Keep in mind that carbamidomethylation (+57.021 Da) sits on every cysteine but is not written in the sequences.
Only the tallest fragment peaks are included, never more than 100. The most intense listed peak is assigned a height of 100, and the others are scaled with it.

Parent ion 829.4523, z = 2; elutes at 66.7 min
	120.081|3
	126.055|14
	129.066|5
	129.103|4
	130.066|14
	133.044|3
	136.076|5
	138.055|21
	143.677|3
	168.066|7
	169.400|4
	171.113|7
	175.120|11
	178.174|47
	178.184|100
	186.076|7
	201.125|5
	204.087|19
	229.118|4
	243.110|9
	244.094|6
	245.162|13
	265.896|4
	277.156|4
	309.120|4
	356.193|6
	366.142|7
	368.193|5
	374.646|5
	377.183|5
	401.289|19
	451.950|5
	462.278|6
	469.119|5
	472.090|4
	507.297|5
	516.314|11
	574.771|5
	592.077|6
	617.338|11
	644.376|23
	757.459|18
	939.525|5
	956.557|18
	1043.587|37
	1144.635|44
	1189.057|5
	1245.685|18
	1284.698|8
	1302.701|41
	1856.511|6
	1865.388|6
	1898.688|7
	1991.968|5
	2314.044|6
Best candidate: IGGQGTTSQAIQDIIR
Confidence: 0.99
Mods: none; Calculated mass: 1656.8795 Da; Cleavages seen: 11 of 15; Protein's organism: Mus musculus; Cleavage: one end was not made by the enzyme
Ion assignments: 175.120 y1, 401.289 y3, 516.314 y4, 644.376 y5, 757.459 y6, 956.557 y8, 1043.587 y9, 1144.635 y10, 1245.685 y11, 1302.701 y12, 171.113 b2, 356.193 b4, 939.525 y8-17, 1284.698 y12-18, 243.110 internal GGQ

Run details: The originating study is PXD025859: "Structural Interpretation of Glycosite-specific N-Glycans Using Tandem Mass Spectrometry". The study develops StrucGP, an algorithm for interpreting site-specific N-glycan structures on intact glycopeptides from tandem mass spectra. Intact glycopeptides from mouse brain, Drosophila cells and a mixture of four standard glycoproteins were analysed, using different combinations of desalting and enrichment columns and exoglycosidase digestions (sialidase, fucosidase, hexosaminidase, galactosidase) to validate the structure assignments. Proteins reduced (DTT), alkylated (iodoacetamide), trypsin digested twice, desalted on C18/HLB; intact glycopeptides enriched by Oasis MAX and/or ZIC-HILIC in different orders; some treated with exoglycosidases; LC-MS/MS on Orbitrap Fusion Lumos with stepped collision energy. Sample conditions: organism: Mus musculus; material: brain; treatment: fucosidase. The peptides come from proteins digested with trypsin. For these measurements the instrument was Orbitrap Fusion Lumos and fragmentation was done by HCD.